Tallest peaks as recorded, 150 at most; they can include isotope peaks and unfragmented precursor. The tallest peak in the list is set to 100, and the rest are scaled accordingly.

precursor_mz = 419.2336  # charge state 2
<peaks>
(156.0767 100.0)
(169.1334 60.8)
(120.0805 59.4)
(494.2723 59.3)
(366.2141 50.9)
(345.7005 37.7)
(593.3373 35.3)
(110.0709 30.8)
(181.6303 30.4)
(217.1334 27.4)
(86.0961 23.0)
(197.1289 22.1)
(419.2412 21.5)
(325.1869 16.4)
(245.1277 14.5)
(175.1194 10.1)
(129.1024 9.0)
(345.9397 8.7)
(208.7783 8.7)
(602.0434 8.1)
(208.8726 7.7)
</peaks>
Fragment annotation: 156.08 y1 +H; 366.21 y3 +PI; 494.27 y5 +GA; 593.34 y6 +V; 345.70 y7++ +P; 245.13 b2 +FP; 419.24 y4-H2O; 217.13 a2; 169.13 internal-PV-CO; 197.13 internal-PV; 325.19 internal-PVGA; 86.10 Imm-L/I; 110.07 Imm-H; 120.08 Imm-F
Interpretation: FPVGAPIH
Conf.: 0.99
Not ruled out: -
Mods: none; Chemical formula: C41H60N10O9; Mass error: -2.2 ppm; Bond coverage: 5 of 7; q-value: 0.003; Measured neutral mass: 836.453 Da; Specificity: one end was not made by the enzyme

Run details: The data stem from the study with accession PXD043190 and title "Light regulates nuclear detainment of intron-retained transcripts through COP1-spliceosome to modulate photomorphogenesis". This sample is of Arabidopsis thaliana origin. Experimental condition: genotype: DCS2 overexpression (YFP tag); treatment: immunoprecipitation bait DCS2 (YFP tag). Protease used: trypsin. The peptide ions were fragmented by HCD; the mass spectrometer was Orbitrap Fusion.